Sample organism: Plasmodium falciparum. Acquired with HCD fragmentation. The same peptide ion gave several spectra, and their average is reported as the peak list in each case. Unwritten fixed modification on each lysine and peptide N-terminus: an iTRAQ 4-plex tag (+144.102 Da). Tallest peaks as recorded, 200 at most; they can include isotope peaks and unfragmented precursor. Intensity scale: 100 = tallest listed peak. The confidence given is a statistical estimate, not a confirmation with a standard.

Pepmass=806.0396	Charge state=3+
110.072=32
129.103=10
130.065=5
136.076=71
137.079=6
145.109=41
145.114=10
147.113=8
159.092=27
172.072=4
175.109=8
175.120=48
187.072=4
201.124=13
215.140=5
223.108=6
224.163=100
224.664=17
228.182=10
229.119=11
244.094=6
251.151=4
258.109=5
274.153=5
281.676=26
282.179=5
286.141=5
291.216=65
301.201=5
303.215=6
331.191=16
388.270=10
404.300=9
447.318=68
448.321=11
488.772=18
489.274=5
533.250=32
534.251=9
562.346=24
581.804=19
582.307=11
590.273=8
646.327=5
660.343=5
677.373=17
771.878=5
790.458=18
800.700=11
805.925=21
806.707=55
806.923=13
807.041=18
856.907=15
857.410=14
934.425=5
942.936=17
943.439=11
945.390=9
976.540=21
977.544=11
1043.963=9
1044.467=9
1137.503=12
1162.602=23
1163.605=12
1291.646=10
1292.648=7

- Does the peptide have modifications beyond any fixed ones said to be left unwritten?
  No modification to report.

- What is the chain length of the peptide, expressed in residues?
  It has 18 residues.

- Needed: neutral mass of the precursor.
  Taking the proton mass 1.00728 off the m/z and then multiplying by 3 gives 2415.097 Da.

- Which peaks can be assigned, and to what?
  136.08 [immonium Y]; 137.08 [immonium Y 13C]; 145.11 [tag ion]; 159.09 [immonium W]; 172.07 [GN internal]; 175.12 [y1]; 187.07 [EG internal]; 201.12 [LD-CO internal]; 224.16 [y2^2]; 224.66 [y2^2 13C]; 229.12 [LD internal]; 281.68 [y3^2]; 282.18 [y3^2 13C]; 331.19 [b1]; 447.32 [y2]; 448.32 [y2 13C]; 488.77 [y6^2]; 489.27 [y6^2 13C]; 533.25 [b3]; 534.25 [b3 13C]; 562.35 [y3]; 581.80 [y8^2]; 582.31 [y8^2 13C]; 590.27 [b4]; 646.33 [y9^2]; 660.34 [y4-NH3]; 677.37 [y4]; 790.46 [y5]; 856.91 [y13^2]; 857.41 [y13^2 13C]; 945.39 [b8-NH3]; 976.54 [y6]; 977.54 [y6 13C]; 1162.60 [y8]; 1163.61 [y8 13C]; 1291.65 [y9]; 1292.65 [y9 13C]

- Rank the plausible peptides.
  WSDGNGNSYEGEWLDDKR
Assignment confidence: 99%
Next best: nothing close

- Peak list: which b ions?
  b1, b3 and b4.